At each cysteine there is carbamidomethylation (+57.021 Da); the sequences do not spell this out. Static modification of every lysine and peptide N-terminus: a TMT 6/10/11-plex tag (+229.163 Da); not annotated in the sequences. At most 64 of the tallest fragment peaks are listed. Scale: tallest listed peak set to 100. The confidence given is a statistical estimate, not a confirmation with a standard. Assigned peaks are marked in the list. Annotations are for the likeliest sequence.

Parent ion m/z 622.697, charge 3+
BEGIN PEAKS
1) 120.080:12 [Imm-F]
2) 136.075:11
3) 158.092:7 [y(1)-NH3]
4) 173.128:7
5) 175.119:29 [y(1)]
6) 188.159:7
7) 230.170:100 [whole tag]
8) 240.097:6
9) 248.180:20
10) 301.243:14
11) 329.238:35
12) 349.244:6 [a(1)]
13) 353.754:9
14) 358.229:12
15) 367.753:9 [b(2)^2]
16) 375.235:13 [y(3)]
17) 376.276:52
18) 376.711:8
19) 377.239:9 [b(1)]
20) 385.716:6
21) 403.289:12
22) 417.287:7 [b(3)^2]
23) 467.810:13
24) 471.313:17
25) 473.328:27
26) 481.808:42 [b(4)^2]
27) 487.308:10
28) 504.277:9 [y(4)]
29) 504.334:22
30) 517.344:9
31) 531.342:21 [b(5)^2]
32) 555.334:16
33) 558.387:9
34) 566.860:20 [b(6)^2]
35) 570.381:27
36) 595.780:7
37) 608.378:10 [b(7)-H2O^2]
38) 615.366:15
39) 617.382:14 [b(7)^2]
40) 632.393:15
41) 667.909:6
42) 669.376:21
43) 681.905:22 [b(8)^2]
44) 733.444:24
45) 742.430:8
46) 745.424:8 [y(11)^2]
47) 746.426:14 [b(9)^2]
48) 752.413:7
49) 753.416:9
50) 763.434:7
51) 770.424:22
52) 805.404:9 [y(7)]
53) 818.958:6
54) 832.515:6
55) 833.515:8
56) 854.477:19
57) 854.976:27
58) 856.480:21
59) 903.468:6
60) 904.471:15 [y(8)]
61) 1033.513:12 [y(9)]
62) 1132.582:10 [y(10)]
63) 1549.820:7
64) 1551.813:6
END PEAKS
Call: FKVEVATEETVR 0.99
Mods: only the fixed ones; Monoisotopic mass: 1865.0664 Da; Explained intensity: 40%; Bond coverage: 10 of 11; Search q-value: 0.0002; Stretches of unproven order: T10-V11

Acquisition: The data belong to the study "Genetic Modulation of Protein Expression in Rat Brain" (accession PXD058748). Sample species: Rattus norvegicus. Experimental condition: material: whole brain. The digesting enzyme was trypsin. The mass spectrometer used was Orbitrap Fusion, with HCD as the fragmentation method.